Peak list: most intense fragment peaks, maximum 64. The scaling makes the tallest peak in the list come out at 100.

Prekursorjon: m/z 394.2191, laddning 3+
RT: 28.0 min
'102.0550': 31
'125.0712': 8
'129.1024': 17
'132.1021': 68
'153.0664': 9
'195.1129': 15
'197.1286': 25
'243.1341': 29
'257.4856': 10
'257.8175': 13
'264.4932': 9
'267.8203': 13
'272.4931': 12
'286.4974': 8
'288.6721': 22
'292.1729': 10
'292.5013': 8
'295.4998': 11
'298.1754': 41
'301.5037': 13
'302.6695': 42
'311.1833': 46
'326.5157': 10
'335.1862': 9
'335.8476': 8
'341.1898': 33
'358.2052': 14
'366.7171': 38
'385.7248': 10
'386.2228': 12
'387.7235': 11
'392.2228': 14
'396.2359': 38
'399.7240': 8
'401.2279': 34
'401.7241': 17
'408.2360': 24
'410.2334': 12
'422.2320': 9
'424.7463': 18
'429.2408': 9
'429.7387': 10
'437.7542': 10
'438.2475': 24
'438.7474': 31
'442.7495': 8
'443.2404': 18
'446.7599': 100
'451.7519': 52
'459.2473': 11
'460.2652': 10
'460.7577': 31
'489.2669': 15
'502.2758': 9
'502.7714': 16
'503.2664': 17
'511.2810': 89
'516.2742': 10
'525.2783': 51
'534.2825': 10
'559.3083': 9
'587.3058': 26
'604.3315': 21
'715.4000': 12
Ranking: {"RRYQKSTEL": "99%"}
Modified residues: none
Molecular formula: C50H85N17O16
Monoisotopic mass: 1179.6360 Da
Precursor mass error: -0.5 ppm
Share of listed intensity explained: 37%
Order not fixed by the main ion series: R1-Q4
Peak assignments:
m/z 132.1021: y1+
m/z 451.7519: b7-H2O++
m/z 525.2783: b8++
m/z 302.6695: b4++
m/z 366.7171: b5++
m/z 401.2279: b6-H2O++
m/z 460.7577: b7++
m/z 102.0550: imm(E)
m/z 243.1341: y2-H2O+
m/z 587.3058: b4-NH3+
m/z 604.3315: b4+
m/z 401.7241: b6-NH3++
m/z 358.2052: b5-NH3++
m/z 410.2334: b6++
m/z 715.4000: b5-NH3+
m/z 459.2473: b3-NH3+
m/z 516.2742: b8-H2O++
m/z 559.3083: y5-H2O+

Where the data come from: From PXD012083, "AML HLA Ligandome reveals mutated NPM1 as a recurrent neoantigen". In terms of species, the sample is from Homo sapiens. Conditions of this sample: material: peripheral blood mononuclear cells; clinical group: acute myeloid leukemia; extract: HLA-bound peptides (immunoprecipitation). Take into account that no protease digestion was applied to these peptides. The fragmentation method was HCD.